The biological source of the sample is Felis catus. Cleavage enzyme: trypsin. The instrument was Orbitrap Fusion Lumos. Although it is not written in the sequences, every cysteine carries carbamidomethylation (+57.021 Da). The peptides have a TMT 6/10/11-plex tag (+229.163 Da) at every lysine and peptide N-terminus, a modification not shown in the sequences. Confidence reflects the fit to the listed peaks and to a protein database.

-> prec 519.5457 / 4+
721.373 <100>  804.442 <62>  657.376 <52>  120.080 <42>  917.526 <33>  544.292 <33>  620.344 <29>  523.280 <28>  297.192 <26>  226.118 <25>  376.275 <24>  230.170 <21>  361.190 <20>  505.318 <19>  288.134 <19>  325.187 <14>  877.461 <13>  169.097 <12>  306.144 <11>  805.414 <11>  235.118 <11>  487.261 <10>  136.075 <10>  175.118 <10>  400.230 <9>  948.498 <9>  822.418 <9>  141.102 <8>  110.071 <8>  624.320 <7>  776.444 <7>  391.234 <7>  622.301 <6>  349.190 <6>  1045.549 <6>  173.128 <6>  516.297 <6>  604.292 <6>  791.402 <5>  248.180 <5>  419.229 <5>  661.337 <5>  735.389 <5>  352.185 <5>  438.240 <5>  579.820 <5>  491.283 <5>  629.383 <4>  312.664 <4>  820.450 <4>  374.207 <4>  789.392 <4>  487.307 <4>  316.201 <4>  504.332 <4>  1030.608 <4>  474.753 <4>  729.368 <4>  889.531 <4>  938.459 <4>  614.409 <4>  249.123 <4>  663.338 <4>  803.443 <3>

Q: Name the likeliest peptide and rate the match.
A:
  QGEIFLLPAGVPHSPQR (prob. 0.99)

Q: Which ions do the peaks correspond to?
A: y6 = 721.373, b5 = 804.442, b4 = 657.376, imm. F = 120.080, b6 = 917.526, b3 = 544.292, y10^2 = 523.280, int. PQ = 226.118, intact tag = 230.170, y6^2 = 361.190, int. PAGV = 325.187, y8 = 877.461, int. PA = 169.097, int. PH = 235.118, y4 = 487.261, y1 = 175.118, y3 = 400.230, y9 = 948.498, int. PA-CO = 141.102, imm. H = 110.071, y5 = 624.320, a5 = 776.444, y10^3 = 349.190, y10 = 1045.549, a3 = 516.297, y6-H2O^2 = 352.185, y11^2 = 579.820, a4 = 629.383, y5^2 = 312.664, b7 = 1030.608, y9^2 = 474.753, a6 = 889.531

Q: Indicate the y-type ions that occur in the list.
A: y1, y3, y4, y5, y6, y8, y9, y10 and y11.

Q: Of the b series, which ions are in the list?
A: b3, b4, b5, b6 and b7.

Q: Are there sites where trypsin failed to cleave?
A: Count: 0.